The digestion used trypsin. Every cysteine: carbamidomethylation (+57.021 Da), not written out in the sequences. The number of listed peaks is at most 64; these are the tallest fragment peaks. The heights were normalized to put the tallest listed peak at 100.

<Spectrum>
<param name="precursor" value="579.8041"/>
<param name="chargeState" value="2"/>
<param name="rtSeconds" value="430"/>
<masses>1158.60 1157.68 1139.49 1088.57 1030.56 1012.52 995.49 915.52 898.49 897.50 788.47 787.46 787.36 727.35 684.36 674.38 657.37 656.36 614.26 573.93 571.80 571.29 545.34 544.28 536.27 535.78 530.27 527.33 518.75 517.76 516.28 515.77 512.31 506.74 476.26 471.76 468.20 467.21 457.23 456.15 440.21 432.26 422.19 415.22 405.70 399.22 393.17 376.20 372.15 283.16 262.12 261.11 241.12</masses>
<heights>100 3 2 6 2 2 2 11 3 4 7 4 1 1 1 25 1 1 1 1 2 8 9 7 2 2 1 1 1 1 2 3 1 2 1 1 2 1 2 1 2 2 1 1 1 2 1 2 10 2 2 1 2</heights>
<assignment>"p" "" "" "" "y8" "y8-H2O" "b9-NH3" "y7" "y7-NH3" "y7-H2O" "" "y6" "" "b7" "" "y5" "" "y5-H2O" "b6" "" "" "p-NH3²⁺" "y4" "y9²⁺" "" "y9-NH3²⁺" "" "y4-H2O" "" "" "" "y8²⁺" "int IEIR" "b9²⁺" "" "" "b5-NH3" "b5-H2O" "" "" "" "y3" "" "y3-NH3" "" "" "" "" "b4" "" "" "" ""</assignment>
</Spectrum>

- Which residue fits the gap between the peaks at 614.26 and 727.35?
  A gap of 113.09 fits leucine or isoleucine (L/I), residue mass 113.08.

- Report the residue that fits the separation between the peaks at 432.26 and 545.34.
  Observed difference: 113.08. Matching residue: leucine or isoleucine (L/I). Residue mass: 113.08.

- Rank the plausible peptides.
  * AGDQIEIREK [99%]

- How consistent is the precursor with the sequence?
  m/z calculated: 579.8093. Resulting error: -9.0 ppm.

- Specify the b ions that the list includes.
  b4, b6, b7 and b9.

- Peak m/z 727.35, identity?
  m/z 727.35 = b7; the first 7 residues (AGDQIEI), charge 1+.